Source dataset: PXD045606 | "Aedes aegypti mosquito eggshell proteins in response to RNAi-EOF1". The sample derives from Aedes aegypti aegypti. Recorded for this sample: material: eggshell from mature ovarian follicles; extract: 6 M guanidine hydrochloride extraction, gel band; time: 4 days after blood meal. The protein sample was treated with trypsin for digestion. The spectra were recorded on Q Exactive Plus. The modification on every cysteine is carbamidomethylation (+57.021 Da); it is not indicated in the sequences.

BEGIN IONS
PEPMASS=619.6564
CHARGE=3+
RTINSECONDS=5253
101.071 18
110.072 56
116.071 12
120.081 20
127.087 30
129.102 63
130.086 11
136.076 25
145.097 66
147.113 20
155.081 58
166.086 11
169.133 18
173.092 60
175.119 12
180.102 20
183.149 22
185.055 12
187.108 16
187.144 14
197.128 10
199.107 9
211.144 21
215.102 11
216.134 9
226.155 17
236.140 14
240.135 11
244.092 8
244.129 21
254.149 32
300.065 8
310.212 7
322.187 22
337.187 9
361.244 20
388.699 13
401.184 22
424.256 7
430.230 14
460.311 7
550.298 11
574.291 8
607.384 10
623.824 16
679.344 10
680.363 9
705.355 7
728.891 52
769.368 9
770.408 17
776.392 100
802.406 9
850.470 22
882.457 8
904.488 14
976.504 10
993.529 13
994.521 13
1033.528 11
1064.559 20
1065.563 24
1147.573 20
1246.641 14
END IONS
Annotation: 120.081 immonium F; 127.087 a2; 155.081 b2; 169.133 internal PV-CO; 175.119 y1; 183.149 internal PI-CO; 197.128 internal PV; 211.144 internal PI; 226.155 a3; 236.140 b3-H2O; 244.092 internal NE; 254.149 b3; 310.212 internal PIV; 322.187 y2; 337.187 b4-CH4SO; 388.699 y6++; 401.184 b4; 424.256 internal PIVN; 550.298 y4; 574.291 y9++; 623.824 y10++; 679.344 y5; 680.363 y11++; 728.891 y12++; 770.408 y13-CH4SO++; 776.392 y6; 802.406 y13++; 904.488 y7; 1033.528 y8; 1147.573 y9; 1246.641 y10
Likeliest peptide: GPVM[+15.9949]PIVNEKPEVEFR
Estimated probability: 0.99
PTMs: oxidation on M4
Elemental formula: C83H133N21O25S
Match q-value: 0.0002
Precursor neutral mass: 1855.947 Da
Order taken from the database: G1-P2, V13-E14